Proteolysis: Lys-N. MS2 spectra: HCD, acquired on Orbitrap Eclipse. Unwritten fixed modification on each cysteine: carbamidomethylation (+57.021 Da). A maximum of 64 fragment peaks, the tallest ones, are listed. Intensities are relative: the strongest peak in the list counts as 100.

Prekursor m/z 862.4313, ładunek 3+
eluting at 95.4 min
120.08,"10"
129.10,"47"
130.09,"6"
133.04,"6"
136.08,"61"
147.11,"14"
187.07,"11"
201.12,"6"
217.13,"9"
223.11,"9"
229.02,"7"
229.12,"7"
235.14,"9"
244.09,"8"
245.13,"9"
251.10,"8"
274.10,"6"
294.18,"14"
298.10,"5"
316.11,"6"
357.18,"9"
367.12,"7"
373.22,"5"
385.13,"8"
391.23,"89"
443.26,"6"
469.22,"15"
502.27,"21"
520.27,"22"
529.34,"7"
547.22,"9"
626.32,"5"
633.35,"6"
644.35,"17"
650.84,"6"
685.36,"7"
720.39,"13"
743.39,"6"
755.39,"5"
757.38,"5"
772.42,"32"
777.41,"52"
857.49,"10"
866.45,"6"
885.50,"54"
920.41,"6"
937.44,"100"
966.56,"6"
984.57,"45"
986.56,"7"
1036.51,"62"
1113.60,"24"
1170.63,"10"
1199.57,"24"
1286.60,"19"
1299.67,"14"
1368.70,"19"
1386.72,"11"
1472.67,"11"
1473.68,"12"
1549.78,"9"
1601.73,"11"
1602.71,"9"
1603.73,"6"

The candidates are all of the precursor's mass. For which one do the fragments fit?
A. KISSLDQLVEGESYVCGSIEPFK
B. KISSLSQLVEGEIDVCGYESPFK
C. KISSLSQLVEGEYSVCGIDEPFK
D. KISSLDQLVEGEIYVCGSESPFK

KISSLDQLVEGESYVCGSIEPFK, candidate A. Count the b and y ions that match: 25 for A, 5 for B, 6 for C and 15 for D.

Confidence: 0.99
Annotation: [(147.11, "y1"), (294.18, "y2"), (391.23, "y3"), (520.27, "y4"), (633.35, "y5"), (720.39, "y6"), (777.41, "y7"), (937.44, "y8"), (469.22, "y8 2+"), (1036.51, "y9"), (1199.57, "y10"), (1286.60, "y11"), (1472.67, "y13"), (1601.73, "y14"), (529.34, "b5"), (644.35, "b6"), (772.42, "b7"), (885.50, "b8"), (443.26, "b8 2+"), (984.57, "b9"), (1113.60, "b10"), (1170.63, "b11"), (1299.67, "b12"), (1386.72, "b13"), (1549.78, "b14"), (129.10, "y1-H2O"), (130.09, "y1-NH3"), (373.22, "y3-H2O"), (502.27, "y4-H2O"), (920.41, "y8-NH3"), (755.39, "b7-NH3"), (966.56, "b9-H2O"), (1368.70, "b13-H2O"), (187.07, "int EG"), (201.12, "int IS"), (217.13, "int PF-CO"), (223.11, "int SY-CO"), (229.12, "int LD"), (244.09, "int DQ"), (245.13, "int PF"), (251.10, "int SY"), (274.10, "int GES"), (298.10, "int EGE-H2O"), (316.11, "int EGE"), (357.18, "int LDQ"), (120.08, "imm(F)"), (133.04, "imm(C(cam))"), (136.08, "imm(Y)"), (1473.68, "y13 iso1")]